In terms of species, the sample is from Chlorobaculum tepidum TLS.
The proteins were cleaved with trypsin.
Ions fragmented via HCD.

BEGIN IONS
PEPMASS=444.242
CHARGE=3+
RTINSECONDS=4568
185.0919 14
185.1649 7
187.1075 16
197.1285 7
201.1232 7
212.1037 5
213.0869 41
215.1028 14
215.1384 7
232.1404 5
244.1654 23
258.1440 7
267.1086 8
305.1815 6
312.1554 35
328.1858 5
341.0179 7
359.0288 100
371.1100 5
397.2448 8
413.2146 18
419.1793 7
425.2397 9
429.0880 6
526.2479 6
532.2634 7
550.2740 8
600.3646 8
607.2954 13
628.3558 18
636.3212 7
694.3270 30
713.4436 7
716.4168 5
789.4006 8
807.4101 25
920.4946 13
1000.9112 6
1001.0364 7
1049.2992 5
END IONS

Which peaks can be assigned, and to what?
ion	m/z
y(3) +HEK	413.21
y(4) +H	550.27
y(5) +G	607.30
y(6) +S	694.33
y(7) +L	807.41
y(8) +L	920.49
b(2) +VP	197.13
b(3) +D	312.16
y(2)-H2O	258.14
y(4)-H2O	532.26
y(7)-H2O	789.40
internal-DVL	328.19
internal-SGHH	419.18
internal-PDVL	425.24

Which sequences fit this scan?
* VPDVLLSGHHEK, firm, 99%

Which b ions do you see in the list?
b2 and b3.

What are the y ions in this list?
y3, y4, y5, y6, y7 and y8.